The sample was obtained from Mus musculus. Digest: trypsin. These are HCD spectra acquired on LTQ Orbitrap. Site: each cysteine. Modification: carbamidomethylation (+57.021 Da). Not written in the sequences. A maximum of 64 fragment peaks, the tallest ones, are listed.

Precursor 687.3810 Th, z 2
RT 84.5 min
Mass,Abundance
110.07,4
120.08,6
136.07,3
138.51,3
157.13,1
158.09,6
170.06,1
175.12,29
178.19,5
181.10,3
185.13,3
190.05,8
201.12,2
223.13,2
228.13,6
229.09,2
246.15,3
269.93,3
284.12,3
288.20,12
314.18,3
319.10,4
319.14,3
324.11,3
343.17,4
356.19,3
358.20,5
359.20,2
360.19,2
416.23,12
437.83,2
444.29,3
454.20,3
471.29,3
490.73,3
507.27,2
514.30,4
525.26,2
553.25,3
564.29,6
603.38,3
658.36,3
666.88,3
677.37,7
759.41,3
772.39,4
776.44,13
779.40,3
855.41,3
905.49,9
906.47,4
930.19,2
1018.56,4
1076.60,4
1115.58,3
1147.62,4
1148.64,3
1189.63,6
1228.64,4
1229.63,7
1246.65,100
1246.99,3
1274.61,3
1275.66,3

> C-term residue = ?
Arginine (R).

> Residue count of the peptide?
The peptide has 13 residues.

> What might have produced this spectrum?
(me2)-VGGNIEVLGFNAR - 0.90

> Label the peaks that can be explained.
- 175.12: y(1)
- 246.15: y(2)
- 507.27: y(4)
- 564.29: y(5)
- 677.37: y(6)
- 776.44: y(7)
- 905.49: y(8)
- 1018.56: y(9)
- 1189.63: y(11)
- 1246.65: y(12)
- 185.13: b(2)
- 356.19: b(4)
- 158.09: y(1)-NH3
- 343.17: y(3)-NH3
- 759.41: y(7)-NH3
- 1115.58: y(10)-NH3
- 1228.64: y(12)-H2O
- 1229.63: y(12)-NH3
- 157.13: a(2)
- 228.13: internal NI
- 229.09: internal GGN
- 120.08: immonium F

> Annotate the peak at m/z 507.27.
Ion: y(4). m/z: 507.27. Corresponds to the last 4 residues (FNAR), charge 1+.

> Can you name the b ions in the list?
b2 and b4.